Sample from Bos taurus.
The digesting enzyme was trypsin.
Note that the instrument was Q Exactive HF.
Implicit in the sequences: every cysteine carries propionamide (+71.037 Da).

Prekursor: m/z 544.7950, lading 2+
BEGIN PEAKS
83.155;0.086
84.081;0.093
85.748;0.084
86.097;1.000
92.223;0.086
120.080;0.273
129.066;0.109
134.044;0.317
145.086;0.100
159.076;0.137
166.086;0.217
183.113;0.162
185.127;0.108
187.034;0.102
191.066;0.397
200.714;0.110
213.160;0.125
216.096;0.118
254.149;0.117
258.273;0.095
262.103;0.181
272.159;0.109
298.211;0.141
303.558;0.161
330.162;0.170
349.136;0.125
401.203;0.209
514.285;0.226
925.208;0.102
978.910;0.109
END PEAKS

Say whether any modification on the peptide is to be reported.
None.

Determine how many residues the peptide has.
It has 11 residues.

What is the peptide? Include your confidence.
TDLALILSAGD (near certain)

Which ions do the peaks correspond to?
immonium L/I = 86.097, y2+ = 191.066, y1+ = 134.044, b5+ = 514.285, b4+ = 401.203, y3+ = 262.103, b3+ = 330.162, LAL internal = 298.211, SA internal = 159.076, y4+ = 349.136, SAG internal = 216.096, LSA-H2O internal = 254.149, AG internal = 129.066, LSA internal = 272.159, LA internal = 185.127

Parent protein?
Calbindin (CALB1, P04467), residues 250 to 260.

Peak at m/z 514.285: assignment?
m/z 514.285 is identified as b5+, representing the first 5 residues (TDLAL), charge 1+.